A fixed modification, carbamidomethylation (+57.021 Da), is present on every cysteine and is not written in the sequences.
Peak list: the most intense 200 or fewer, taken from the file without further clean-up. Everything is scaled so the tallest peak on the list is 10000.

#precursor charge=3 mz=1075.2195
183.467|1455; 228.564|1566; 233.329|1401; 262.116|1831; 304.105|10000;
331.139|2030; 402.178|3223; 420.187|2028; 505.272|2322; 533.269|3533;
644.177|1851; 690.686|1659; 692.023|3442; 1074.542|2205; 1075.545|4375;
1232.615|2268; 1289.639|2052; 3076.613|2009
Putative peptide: NFSAIINPPQACILAIGASEDRLVPADNEK (low)
Neutral mass: 3222.637 Da
Ion assignments:
1232.62  y23²⁺
1289.64  y24²⁺ +N
262.12  b2 +NF
420.19  b4 +SA
533.27  b5 +I
331.14  b3-H2O
402.18  b4-H2O
505.27  a5

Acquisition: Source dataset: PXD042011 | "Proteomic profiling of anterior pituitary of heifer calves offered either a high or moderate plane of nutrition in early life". Species of origin: Bos taurus. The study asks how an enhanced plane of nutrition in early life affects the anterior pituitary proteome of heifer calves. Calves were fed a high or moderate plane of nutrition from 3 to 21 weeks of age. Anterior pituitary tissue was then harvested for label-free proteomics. Sample conditions: material: anterior pituitary; time: 21 weeks of age. The protein sample was treated with trypsin for digestion. For these measurements the instrument was Q Exactive HF and fragmentation was done by HCD.